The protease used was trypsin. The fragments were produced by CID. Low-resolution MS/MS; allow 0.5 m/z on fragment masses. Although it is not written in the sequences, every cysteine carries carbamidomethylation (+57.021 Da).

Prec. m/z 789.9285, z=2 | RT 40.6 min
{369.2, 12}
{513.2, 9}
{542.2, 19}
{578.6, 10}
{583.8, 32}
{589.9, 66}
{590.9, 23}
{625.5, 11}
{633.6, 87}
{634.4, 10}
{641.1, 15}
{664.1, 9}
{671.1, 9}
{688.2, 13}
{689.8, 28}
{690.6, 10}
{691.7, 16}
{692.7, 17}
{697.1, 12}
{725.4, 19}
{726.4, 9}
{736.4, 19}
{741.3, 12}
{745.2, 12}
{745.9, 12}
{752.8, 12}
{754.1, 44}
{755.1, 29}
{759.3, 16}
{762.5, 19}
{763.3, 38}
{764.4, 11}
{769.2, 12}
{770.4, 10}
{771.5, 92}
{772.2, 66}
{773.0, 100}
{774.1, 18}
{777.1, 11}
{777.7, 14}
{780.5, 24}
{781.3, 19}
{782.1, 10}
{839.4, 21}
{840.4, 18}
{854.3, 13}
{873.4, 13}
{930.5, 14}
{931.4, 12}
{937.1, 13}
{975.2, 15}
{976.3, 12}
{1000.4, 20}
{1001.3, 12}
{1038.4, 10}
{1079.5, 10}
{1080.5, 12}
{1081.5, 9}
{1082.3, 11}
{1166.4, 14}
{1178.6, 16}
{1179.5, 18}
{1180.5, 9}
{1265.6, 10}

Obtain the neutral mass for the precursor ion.
1577.842 Da, from (m/z − 1.00728) × 2.

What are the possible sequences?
{"AEISPNQGGPSPALIK": "secure"}

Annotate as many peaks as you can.
725.4: y7; 839.4: y9; 1178.6: y12; 589.9: y12++; 1265.6: y13; 633.6: y13++; 689.8: y14++; 754.1: y15++; 854.3: b9; 1038.4: b11; 726.4: y7 M+1

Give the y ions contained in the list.
y7, y9, y12, y13, y14 and y15.

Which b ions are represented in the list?
b9 and b11.

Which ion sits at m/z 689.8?
m/z: 689.8 | Ion: y14++ | Description: the last 14 residues (ISPNQGGPSPALIK), charge 2+